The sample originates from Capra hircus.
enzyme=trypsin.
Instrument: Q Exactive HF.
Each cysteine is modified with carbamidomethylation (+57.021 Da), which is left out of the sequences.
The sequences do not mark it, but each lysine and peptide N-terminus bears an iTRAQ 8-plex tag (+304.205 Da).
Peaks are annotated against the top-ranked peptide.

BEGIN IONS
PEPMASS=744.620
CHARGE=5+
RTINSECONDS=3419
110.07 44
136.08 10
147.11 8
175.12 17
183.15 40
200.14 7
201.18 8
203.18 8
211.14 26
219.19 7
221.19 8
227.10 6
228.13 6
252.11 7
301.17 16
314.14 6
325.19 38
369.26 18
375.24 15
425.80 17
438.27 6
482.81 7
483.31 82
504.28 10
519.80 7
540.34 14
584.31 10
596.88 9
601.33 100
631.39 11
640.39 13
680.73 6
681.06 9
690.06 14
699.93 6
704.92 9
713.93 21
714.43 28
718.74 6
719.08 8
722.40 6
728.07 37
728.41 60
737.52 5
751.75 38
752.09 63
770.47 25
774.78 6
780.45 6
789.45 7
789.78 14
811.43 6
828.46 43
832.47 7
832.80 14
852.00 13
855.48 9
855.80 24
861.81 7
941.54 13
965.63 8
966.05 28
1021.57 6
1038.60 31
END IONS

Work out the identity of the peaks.
110.07 (imm(H)) | 136.08 (imm(Y)) | 175.12 (y1) | 183.15 (internal-PL-CO) | 200.14 (internal-NL-CO) | 211.14 (internal-PL) | 227.10 (internal-PE) | 228.13 (internal-NL) | 252.11 (internal-HN) | 301.17 (y5²⁺) | 314.14 (internal-PES) | 325.19 (internal-PLN) | 369.26 (b1²⁺) | 375.24 (y3) | 425.80 (b2²⁺) | 438.27 (internal-PLNL) | 483.31 (b3²⁺) | 504.28 (y4) | 519.80 (y9²⁺) | 540.34 (b4²⁺) | 584.31 (y5-NH3) | 596.88 (b5²⁺) | 601.33 (y5) | 631.39 (b6-H2O²⁺) | 640.39 (b6²⁺) | 690.06 (b12³⁺) | 704.92 (b7-H2O²⁺) | 713.93 (b7²⁺) | 714.43 (y6) | 728.07 (b13³⁺) | 728.41 (b13³⁺ M+1) | 737.52 (b1) | 751.75 (b14³⁺) | 752.09 (b14³⁺ M+1) | 770.47 (b8²⁺) | 789.45 (b15³⁺) | 789.78 (b15³⁺ M+1) | 811.43 (y7-NH3) | 828.46 (y7) | 832.47 (b16³⁺) | 852.00 (b9²⁺) | 941.54 (y8) | 965.63 (b3) | 966.05 (b11²⁺) | 1021.57 (y9-NH3) | 1038.60 (y9)

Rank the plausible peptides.
KLN[Deamidated]NLSFLYLDHNALESVPLNLPESLR, probability 0.98

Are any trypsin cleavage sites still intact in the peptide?
Yes, 1; the enzyme did not cut after K1.

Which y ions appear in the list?
y1, y3, y4, y5, y6, y7, y8 and y9.